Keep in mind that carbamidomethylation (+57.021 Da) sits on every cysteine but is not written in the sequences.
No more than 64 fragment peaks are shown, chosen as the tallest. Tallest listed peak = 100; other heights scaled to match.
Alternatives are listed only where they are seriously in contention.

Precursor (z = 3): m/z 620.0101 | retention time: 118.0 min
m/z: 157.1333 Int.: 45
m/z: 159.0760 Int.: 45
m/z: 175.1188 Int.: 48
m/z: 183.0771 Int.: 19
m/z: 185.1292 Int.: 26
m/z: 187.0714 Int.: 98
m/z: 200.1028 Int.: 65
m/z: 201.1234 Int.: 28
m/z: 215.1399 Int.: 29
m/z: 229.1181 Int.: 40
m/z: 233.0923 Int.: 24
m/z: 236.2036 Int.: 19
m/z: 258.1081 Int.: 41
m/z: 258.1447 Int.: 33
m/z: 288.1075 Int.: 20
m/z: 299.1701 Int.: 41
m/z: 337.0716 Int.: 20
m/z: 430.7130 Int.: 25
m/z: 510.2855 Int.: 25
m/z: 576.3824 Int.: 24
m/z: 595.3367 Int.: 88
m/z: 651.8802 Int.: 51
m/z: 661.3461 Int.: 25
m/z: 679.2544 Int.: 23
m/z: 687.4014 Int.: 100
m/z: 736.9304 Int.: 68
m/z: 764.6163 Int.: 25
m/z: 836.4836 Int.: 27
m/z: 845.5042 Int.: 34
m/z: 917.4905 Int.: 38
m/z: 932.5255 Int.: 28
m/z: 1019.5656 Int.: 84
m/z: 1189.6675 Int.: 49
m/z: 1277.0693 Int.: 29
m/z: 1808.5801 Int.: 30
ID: GEAQVAIGISSFKNPLAR [confident, 99%]
Modifications: none; Chemical formula: C82H136N24O25; Mass error: -1.3 ppm; Intensity explained: 72%; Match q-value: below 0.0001; Observed mass: 1857.008 Da; Order not fixed by the main ion series: G1-E2, G8-I9, F12-A17
Peaks accounted for: y13^2 (687.4014) | b2 (187.0714) | y11^2 (595.3367) | y9 (1019.5656) | y14^2 (736.9304) | int AQ (200.1028) | y12^2 (651.8802) | y11 (1189.6675) | y1 (175.1188) | a2 (159.0760) | int AI-CO (157.1333) | int AQV (299.1701) | b3 (258.1081) | y7 (845.5042) | int GIS (258.1447) | int IS (201.1234) | y8 (932.5255) | y16^2 (836.4836) | int AI (185.1292) | y9^2 (510.2855)

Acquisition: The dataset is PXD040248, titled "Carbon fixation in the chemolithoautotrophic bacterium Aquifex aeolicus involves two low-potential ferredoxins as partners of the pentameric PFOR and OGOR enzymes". Material from Aquifex aeolicus was analysed. The sample: strain: VF5; material: cells; medium: SME mineral medium with H2/CO2 and thiosulfate; time: late exponential phase; extract: soluble fraction. Protease for the digest: trypsin. Instrument: Q Exactive; fragmentation: HCD.